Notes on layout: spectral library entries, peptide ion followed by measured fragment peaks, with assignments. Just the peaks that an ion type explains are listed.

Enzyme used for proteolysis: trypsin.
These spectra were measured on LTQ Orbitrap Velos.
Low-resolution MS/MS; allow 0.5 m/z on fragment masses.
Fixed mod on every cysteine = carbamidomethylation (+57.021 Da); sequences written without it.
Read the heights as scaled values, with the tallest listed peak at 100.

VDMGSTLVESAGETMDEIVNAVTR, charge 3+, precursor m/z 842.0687
(276.08,18) "y2"
(375.22,17) "y3"
(446.27,26) "y4"
(560.33,92) "y5"
(561.34,22) "y5 M+1"
(659.36,100) "y6"
(660.39,33) "y6 M+1"
(753.37,17) "y14(2+)"
(772.48,52) "y7"
(773.42,20) "y7 M+1"
(803.43,20) "b8"
(812.58,42) "b16(2+)"
(861.73,18) "y16(2+)"
(901.49,29) "y8"
(933.15,32) "b18(2+)"
(1016.51,23) "y9"
(1017.53,17) "y9 M+1"
(1125.10,32) "b22(2+)"
Match confidence: 90%